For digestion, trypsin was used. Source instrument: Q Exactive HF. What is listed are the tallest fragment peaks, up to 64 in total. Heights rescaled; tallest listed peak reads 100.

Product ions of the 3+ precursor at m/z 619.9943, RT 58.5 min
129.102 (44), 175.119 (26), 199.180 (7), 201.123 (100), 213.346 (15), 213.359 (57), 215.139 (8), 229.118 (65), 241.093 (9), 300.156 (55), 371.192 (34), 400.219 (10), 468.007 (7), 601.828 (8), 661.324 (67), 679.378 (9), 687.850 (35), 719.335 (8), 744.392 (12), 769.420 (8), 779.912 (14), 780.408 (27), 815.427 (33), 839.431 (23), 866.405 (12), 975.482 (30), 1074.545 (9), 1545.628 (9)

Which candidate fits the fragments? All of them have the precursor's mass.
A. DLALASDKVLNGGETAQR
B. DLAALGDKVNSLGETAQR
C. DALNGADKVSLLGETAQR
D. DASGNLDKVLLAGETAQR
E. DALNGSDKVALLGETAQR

B, DLAALGDKVNSLGETAQR. Matching the b and y ions to the spectrum gives 7 for A, 12 for B, 4 for C, 2 for D and 4 for E.

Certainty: firm, 99%
Peak annotations: a2+ = 201.123, y6+ = 661.324, b2+ = 229.118, b3+ = 300.156, y13++ = 687.850, b4+ = 371.192, y16++ = 815.427, y9+ = 975.482, y15++ M+1 = 780.408, y1+ = 175.119, y15++ = 779.912, y14++ = 744.392, int. GDKV = 400.219, y10+ = 1074.545, y11++ = 601.828